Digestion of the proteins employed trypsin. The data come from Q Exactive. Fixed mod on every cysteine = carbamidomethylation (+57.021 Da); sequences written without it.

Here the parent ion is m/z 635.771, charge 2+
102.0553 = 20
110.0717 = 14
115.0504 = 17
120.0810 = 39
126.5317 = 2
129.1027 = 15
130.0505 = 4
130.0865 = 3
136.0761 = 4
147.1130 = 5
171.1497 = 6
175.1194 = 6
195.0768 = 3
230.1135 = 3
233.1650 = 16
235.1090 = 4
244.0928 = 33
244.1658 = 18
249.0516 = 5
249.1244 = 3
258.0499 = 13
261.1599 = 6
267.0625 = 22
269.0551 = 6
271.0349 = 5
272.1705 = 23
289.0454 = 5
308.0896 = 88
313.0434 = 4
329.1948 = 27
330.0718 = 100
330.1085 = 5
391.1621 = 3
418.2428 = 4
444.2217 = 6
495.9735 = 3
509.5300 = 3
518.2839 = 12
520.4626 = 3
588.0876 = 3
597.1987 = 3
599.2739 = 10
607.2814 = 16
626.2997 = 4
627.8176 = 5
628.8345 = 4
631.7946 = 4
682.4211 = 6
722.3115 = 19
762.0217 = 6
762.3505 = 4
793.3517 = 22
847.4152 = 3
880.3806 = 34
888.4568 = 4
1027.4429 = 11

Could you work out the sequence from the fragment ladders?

The precursor's neutral mass is 1269.527 Da, given m/z 635.771 and charge 2+.

y series, C-terminal end first, starting from the mass of water plus a proton (19.018):
y1 175.1194: +156.1016 = R
y2 272.1705: +97.0511 = P
y3 329.1948: +57.0243 = G
y4 444.2217: +115.0269 = a mass that would fit D
y5 607.2814: +163.0597 = Y
y6 722.3115: +115.0301 = D
y7 793.3517: +71.0402 = A
y8 880.3806: +87.0289 = S
y9 1027.4429: +147.0623 = F
From the last y ion up to MH+: 243.09 = tentatively D + Q, or E + N, or G + W, order unknown

Here is the b series, read from the N-terminus and starting from a proton (1.007):
b? 115.0504: +114.0431 = a mass that would fit N, or G + G
b? 244.0928: +129.0424 = E
b? 391.1621: +147.0693 = F

Partial sequence: {114.0431}EFSADY{115.0269}GPR.

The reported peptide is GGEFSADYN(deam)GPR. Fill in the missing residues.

114.0431 Da is GG, whose residues add up to 114.043.
115.0269 Da is N(deam), whose residues add up to 115.027.
Whole peptide: calculated 1269.526 Da, measured 1269.527.

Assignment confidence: 99%
Peak annotations: 102.06 -> immonium E, 115.05 -> b2, 120.08 -> immonium F, 136.08 -> immonium Y, 175.12 -> y1, 244.09 -> b3, 272.17 -> y2, 329.19 -> y3, 391.16 -> b4, 444.22 -> y4, 607.28 -> y5, 722.31 -> y6, 793.35 -> y7, 880.38 -> y8, 1027.44 -> y9